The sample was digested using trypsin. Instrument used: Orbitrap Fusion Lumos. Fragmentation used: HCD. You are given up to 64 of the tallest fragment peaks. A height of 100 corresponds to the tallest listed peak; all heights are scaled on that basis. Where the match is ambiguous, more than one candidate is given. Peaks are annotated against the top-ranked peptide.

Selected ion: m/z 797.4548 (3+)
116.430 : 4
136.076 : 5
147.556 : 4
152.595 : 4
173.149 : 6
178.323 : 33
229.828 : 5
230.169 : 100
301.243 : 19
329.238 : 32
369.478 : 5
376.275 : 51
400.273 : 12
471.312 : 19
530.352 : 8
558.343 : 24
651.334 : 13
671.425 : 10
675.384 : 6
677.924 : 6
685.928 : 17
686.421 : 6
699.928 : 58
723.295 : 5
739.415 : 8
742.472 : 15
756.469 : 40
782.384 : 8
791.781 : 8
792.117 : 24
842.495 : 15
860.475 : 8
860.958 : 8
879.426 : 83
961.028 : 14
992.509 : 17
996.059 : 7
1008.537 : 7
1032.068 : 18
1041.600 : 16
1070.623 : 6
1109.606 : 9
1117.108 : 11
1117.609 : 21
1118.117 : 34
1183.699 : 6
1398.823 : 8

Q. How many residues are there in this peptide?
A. 16 residues long.

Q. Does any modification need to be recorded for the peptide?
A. Reportable modification: yes; a TMT 6/10/11-plex tag on the N-terminus, a TMT 6/10/11-plex tag on K10, carbamidomethylation on C14 and a TMT 6/10/11-plex tag on K16.

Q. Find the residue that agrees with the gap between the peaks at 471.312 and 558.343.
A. That is a gap of 87.031, so it matches serine (S) (residue mass 87.032).

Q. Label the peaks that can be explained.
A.
- 376.275: y(1) +K[TMT6plex]
- 651.334: y(3) +C[Carbamidomethyl]D
- 782.384: y(4) +M
- 879.426: y(5) +P
- 992.509: y(6) +L
- 675.384: y(7)^2+ +K[TMT6plex]
- 739.415: y(8)^2+ +Q
- 860.475: y(11)^2+ +GNA
- 329.238: b(1) +[TMT6plex]-V
- 400.273: b(2) +A
- 471.312: b(3) +A
- 558.343: b(4) +S
- 671.425: b(5) +I
- 842.495: b(7) +GN
- 1041.600: b(9) +AQ
- 1398.823: b(10) +K[TMT6plex]
- 699.928: b(10)^2+
- 756.469: b(11)^2+ +L
- 301.243: a(1)
- 530.352: a(4)
- 791.781: precursor-NH3^3+
- 230.169: tag ion

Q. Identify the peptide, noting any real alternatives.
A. [TMT6plex]-VAASIGNAQK[TMT6plex]LPMC[Carbamidomethyl]DK[TMT6plex]
Probability: 0.99

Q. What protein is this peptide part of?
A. PDZ and LIM domain protein 1 (PDLIM1, O00151), residues 247 to 262.

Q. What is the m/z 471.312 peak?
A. What appears at m/z 471.312 is b(3), namely the first 3 residues (VAA), charge 1+.

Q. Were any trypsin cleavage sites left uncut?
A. 1, C-terminal to K10.